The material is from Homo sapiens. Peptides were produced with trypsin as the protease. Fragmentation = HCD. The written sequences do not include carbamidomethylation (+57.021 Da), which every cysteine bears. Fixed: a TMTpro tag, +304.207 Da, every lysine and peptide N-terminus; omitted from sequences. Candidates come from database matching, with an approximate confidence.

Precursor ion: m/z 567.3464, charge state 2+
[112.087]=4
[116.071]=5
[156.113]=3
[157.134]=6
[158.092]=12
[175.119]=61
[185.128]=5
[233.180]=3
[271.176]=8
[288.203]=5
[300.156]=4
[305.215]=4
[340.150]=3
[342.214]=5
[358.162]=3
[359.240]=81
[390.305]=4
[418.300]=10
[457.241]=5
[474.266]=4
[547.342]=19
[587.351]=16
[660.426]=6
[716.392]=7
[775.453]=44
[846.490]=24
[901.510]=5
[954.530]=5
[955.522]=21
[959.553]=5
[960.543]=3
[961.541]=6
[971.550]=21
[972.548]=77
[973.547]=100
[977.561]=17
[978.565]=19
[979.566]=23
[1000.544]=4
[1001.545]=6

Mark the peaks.
| m/z | ion |
|---|---|
| 175.119 | y1 |
| 288.203 | y2 |
| 359.240 | y3 |
| 474.266 | y4 |
| 587.351 | y5 |
| 716.392 | y6 |
| 418.300 | b1 |
| 547.342 | b2 |
| 660.426 | b3 |
| 775.453 | b4 |
| 846.490 | b5 |
| 158.092 | y1-NH3 |
| 271.176 | y2-NH3 |
| 342.214 | y3-NH3 |
| 457.241 | y4-NH3 |
| 390.305 | a1 |
| 157.134 | internal AL-CO |
| 185.128 | internal AL |
| 300.156 | internal LDA |
| 340.150 | internal ELD-H2O |
| 358.162 | internal ELD |
| 112.087 | Imm-R-NH3 |
| 305.215 | tag ion |

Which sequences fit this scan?
LELDALR
Assignment confidence: very high, 99%

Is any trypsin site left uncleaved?
None.

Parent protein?
Transcription factor MafF (MAFF, Q9ULX9), residues 102 to 108 (other genes whose proteins hold it: 2).

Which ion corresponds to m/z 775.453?
You are looking at b4 at m/z 775.453, which corresponds to the first 4 residues (LELD), charge 1+.